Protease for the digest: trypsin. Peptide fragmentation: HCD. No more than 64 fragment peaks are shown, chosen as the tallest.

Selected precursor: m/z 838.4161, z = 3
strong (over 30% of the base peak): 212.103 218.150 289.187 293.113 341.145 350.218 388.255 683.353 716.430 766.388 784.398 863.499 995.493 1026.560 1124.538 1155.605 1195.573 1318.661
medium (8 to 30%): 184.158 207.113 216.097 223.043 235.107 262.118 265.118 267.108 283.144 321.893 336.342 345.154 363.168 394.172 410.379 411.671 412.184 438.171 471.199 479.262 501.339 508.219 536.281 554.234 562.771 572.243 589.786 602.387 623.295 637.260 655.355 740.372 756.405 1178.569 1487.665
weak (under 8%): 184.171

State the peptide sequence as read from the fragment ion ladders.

The precursor at m/z 838.4161, charge 3+, has a neutral mass of 2512.226 Da.

Take water plus a proton (19.018) as the start and read the y series from the C-terminus:
y2 218.150: +199.132 = a gap that could be A + K
y3 289.187: +71.037 = A
y4 388.255: +99.068 = V
y5 501.339: +113.084 = L/I
y6 602.387: +101.048 = T
y7 716.430: +114.043 = N
y8 863.499: +147.069 = F
y9 1026.560: +163.061 = Y
y10 1155.605: +129.045 = E
y11 1318.661: +163.056 = Y
Spacing between the final y ion and MH+: 1194.57 = a gap that this step does not resolve

b-ion series, N-terminus onward, starting at 1.007 (a proton):
b ion 350.218: +349.211 = a gap that this step does not resolve
b ion 479.262: +129.044 = E
b ion 536.281: +57.019 = G
b ion 683.353: +147.072 = F
b ion 784.398: +101.045 = T
b ion 995.493: +211.095 = a gap that could be N + P
b ion 1124.538: +129.045 = E
b ion 1195.573: +71.035 = A

What the steps support is {349.211}EGFT{211.095}EAYEYFNTLVA{199.132}; they leave the rest open. I and L are not distinguished.

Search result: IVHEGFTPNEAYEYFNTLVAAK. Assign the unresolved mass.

- IVH: calculated 349.211, observed 349.211
- PN: calculated 211.096, observed 211.095
- AK: calculated 199.132, observed 199.132
The whole peptide comes to 2512.227 Da, against 2512.226 measured.

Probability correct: 0.99
Annotated peaks: 784.398 is b7; 863.499 is y8; 289.187 is y3; 341.145 is internal-PNE; 212.103 is internal-PN; 1026.560 is y9; 766.388 is b7-H2O; 1195.573 is b11; 350.218 is b3; 388.255 is y4; 716.430 is y7; 293.113 is internal-YE; 218.150 is y2; 683.353 is b6; 1155.605 is y10; 1124.538 is b10; 995.493 is b9; 1318.661 is y11; 479.262 is b4; 756.405 is a7; 265.118 is internal-YE-CO; 602.387 is y6; 562.771 is b10++; 345.154 is internal-FNT-H2O; 412.184 is internal-PNEA; 536.281 is b5; 207.113 is internal-AY-CO; 655.355 is a6; 267.108 is internal-HE; 216.097 is internal-NT; 363.168 is internal-FNT; 262.118 is internal-FN; 501.339 is y5; 471.199 is internal-HEGF; 235.107 is internal-AY